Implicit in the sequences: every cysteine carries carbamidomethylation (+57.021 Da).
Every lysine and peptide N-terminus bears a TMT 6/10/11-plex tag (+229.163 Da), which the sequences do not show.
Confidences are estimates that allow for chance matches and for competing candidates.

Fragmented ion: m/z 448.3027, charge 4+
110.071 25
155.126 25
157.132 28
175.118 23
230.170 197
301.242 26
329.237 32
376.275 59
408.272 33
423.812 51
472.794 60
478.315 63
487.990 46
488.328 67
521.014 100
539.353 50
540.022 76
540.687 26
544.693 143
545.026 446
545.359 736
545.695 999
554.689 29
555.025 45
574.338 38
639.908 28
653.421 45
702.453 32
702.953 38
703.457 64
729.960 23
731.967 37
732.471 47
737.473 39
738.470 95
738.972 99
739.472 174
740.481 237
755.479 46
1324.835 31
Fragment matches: cleaved tag (230.170), a1 (301.242), b1 (329.237), y1 (376.275), b3^2+ (408.272), y3^2+ (423.812), b4^2+ (472.794), y6^3+ (487.990), y4^2+ (488.328)
Hits:
1. VKEEIKK 90%
Modified residues: only the fixed ones
Elemental formula: C71[13C]16H152N14[15N]4O20
Monoisotopic mass: 1789.1848 Da
Error: -1.8 ppm
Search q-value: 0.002
Observed mass: 1789.182 Da

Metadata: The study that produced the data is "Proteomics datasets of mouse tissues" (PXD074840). Sample organism: Mus musculus. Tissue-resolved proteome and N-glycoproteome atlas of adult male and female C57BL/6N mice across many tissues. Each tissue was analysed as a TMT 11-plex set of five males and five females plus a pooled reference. Sample conditions: strain: C57BL/6N; sex: male and female mixed in TMT set. The protease here was trypsin. MS2 spectra: HCD, acquired on Orbitrap Exploris 240.